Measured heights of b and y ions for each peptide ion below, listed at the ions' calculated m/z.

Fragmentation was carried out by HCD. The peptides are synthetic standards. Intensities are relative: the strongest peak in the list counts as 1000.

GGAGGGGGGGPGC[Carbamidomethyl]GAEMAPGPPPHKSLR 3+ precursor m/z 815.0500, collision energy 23
543.31; 1000 "y10(2+)" | 1044.00; 944 "y22(2+)" | 929.96; 807 "y18(2+)"
1072.51; 713 "y23(2+)" | 1015.49; 656 "y21(2+)" | 1085.62; 617 "y10"
958.47; 541 "y19(2+)" | 1101.02; 533 "y24(2+)" | 986.98; 498 "y20(2+)"
357.15; 241 "b6" | 772.90; 237 "y15(2+)" | 1129.53; 228 "y25(2+)"
1358.52; 189 "b18" | 466.28; 179 "y8(2+)" | 300.13; 172 "b5"
1156.44; 162 "b16" | 578.83; 159 "y11(2+)" | 243.11; 159 "b4"
585.24; 130 "b10" | 186.09; 112 "b3" | 644.35; 105 "y12(2+)"
931.55; 103 "y8" | 708.87; 101 "y13(2+)" | 471.19; 86 "b8"
414.17; 80 "b7" | 834.49; 79 "y7" | 1078.47; 75 "b26(2+)"
852.92; 72 "y16(2+)" | 1156.66; 71 "y11" | 899.34; 68 "b13"
175.12; 66 "y1" | 369.22; 62 "y6(2+)" | 528.22; 59 "b9"
881.43; 58 "y17(2+)" | 503.33; 55 "y4"

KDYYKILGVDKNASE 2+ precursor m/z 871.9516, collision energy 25
754.91; 1000 "b13(2+)" | 798.43; 725 "b14(2+)" | 819.38; 575 "y8"
924.52; 537 "b7" | 932.47; 411 "y9" | 811.43; 383 "b6"
663.29; 361 "y6" | 698.35; 352 "b5" | 548.27; 318 "y5"
807.90; 307 "y14(2+)" | 719.39; 287 "b12(2+)" | 1080.61; 284 "b9"
750.39; 271 "y13(2+)" | 1045.55; 231 "y10" | 1195.64; 220 "b10"
244.13; 187 "b2" | 570.26; 152 "b4" | 1173.65; 145 "y11"
407.19; 115 "b3" | 235.09; 96 "y2" | 662.37; 88 "b11(2+)"
1323.73; 87 "b11" | 420.17; 85 "y4" | 762.36; 68 "y7"
981.54; 62 "b8" | 1499.77; 50 "y13" | 1336.71; 44 "y12"
148.06; 37 "y1"

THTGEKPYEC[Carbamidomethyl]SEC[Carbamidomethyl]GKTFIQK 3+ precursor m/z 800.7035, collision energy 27
1081.50; 1000 "y18(2+)" | 239.11; 618 "b2" | 1030.97; 347 "y17(2+)"
873.89; 188 "y14(2+)" | 340.16; 186 "b3" | 1063.47; 139 "b18(2+)"
147.11; 137 "y1" | 1127.50; 120 "b19(2+)" | 275.17; 120 "y2"
526.23; 106 "b5" | 1197.59; 101 "y10"

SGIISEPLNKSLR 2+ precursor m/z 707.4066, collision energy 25
827.51; 1000 "y7" | 1043.58; 766 "y9" | 578.84; 546 "y10(2+)"
258.14; 432 "b3" | 522.30; 251 "y9(2+)" | 956.55; 221 "y8"
371.23; 145 "b4" | 1156.67; 145 "y10" | 587.30; 94 "b6"
635.38; 82 "y11(2+)" | 458.26; 69 "b5" | 414.26; 67 "y7(2+)"
375.24; 66 "y3" | 175.12; 34 "y1" | 617.37; 33 "y5"
663.89; 25 "y12(2+)"